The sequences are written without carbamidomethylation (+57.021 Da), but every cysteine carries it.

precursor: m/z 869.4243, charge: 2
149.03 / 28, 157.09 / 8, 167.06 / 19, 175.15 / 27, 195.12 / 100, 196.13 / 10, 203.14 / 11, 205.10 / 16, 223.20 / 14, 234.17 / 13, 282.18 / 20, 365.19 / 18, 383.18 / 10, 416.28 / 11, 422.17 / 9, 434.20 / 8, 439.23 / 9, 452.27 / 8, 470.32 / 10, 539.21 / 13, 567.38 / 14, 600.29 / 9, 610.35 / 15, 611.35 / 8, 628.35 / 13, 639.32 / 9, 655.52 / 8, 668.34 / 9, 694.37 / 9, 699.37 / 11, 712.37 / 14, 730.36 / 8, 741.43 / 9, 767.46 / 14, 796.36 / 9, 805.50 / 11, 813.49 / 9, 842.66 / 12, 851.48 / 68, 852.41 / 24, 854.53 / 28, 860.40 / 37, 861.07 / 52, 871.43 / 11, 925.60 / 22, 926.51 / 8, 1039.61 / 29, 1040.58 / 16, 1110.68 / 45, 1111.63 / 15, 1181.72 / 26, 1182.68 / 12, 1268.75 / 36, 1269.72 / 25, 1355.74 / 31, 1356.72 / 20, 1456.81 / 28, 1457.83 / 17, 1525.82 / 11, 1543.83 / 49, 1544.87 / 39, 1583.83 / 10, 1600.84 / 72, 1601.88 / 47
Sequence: HGSTSSAANASSLQTYR [90%]
Mods: none
Molecular formula: C70H112N24O28
Mass error: +15.1 ppm
Explained intensity: 72%
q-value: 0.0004
Protein: ODAD1 central coiled coil region domain-containing protein (Tb07.10C21.340, Q582I1)
Organism: Trypanosoma brucei
Observed mass: 1736.834 Da
Ions assigned: 167.06 a2, 175.15 y1, 195.12 b2, 282.18 b3, 365.19 b4-H2O, 383.18 b4, 439.23 y3, 452.27 b5-H2O, 470.32 b5, 539.21 b6-H2O, 567.38 y4, 600.29 a7, 610.35 b7-H2O, 628.35 b7, 699.37 b8, 767.46 y6, 796.36 b9-NH3, 813.49 b9, 854.53 y7, 860.40 precursor-H2O(2+), 925.60 y8, 926.51 y8 13C, 1039.61 y9, 1040.58 y9 13C, 1110.68 y10, 1111.63 y10 13C, 1181.72 y11, 1182.68 y11 13C, 1268.75 y12, 1269.72 y12 13C, 1355.74 y13, 1356.72 y13 13C, 1456.81 y14, 1457.83 y14 13C, 1525.82 y15-H2O, 1543.83 y15, 1544.87 y15 13C, 1583.83 y16-NH3, 1600.84 y16, 1601.88 y16 13C

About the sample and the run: The sample analysed here came from Trypanosoma brucei. Sample details: strain: procyclic form 29-13; material: mitochondrial extract; extract: streptavidin pulldown of biotinylated proteins; genotype: parental (no TurboID). The proteins underwent trypsin digestion. Recorded with HCD fragmentation (instrument: Orbitrap Fusion Lumos). Low-resolution MS/MS; allow 0.5 m/z on fragment masses.